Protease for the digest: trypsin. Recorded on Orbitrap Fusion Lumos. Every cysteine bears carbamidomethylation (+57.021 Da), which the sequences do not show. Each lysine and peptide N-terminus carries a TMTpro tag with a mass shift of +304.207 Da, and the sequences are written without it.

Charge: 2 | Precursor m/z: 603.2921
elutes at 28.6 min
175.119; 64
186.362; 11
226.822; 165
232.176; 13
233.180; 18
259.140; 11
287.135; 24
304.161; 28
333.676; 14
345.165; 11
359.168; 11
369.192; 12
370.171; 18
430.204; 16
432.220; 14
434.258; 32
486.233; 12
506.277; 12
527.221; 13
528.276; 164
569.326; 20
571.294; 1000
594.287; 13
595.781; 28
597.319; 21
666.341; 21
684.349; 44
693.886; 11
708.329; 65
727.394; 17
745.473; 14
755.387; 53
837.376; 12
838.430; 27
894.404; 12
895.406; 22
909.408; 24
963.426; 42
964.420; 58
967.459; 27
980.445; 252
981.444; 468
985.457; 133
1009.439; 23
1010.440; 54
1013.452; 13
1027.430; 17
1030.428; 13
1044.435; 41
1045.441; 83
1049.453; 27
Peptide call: EYSAM(+15.99)ER (highly likely, 90%)
Mods: oxidation on M5
Elemental formula: C44[13C]7H81N11[15N]2O18S
Calculated mass: 1204.5719 Da
Identified fragments:
m/z 571.294: precursor-CH4SO^2
m/z 708.329: y6-CH4SO
m/z 175.119: y1
m/z 755.387: b4
m/z 684.349: b3
m/z 434.258: b1
m/z 304.161: y2
m/z 838.430: b5-CH4SO
m/z 287.135: y2-NH3
m/z 597.319: b2
m/z 666.341: b3-H2O
m/z 569.326: a2
m/z 727.394: a4
m/z 594.287: precursor-H2O^2
m/z 1013.452: b6-H2O